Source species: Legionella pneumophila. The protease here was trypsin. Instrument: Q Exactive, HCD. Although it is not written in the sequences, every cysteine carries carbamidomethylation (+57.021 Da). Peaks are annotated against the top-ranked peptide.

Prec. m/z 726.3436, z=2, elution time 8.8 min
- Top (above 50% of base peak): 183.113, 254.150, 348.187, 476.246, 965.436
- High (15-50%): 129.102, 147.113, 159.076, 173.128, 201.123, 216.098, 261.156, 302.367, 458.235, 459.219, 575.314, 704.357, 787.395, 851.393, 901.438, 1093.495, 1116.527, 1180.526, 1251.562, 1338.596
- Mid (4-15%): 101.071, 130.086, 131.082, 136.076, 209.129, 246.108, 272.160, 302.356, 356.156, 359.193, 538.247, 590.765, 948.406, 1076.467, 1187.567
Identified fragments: 101.071 is Q immonium; 129.102 is y1-H2O; 130.086 is y1-NH3; 131.082 is internal-SA-CO; 147.113 is y1; 159.076 is internal-SA; 173.128 is a2; 183.113 is b2-H2O; 201.123 is b2; 216.098 is internal-SQ; 246.108 is internal-SAS; 254.150 is b3-H2O; 261.156 is y2; 272.160 is b3; 348.187 is y3; 359.193 is b4; 458.235 is y4-H2O; 459.219 is y4-NH3; 476.246 is y4; 538.247 is y9-H2O++; 575.314 is y5; 590.765 is y10++; 704.357 is y6; 787.395 is y7-CH4SO; 851.393 is y7; 901.438 is y8-CH4SO; 948.406 is y8-NH3; 965.436 is y8; 1076.467 is y9-NH3; 1093.495 is y9; 1116.527 is y10-CH4SO; 1180.526 is y10; 1187.567 is y11-CH4SO; 1251.562 is y11; 1338.596 is y12
Proposed peptides:
1. ISASQNM(+15.99)EVQSNK	0.99
Modifications: oxidation on M7
Elemental formula: C57H98N18O24S
Monoisotopic mass: 1450.6722 Da
Backbone bonds with an ion: 12 of 12
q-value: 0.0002
Order taken from the database: none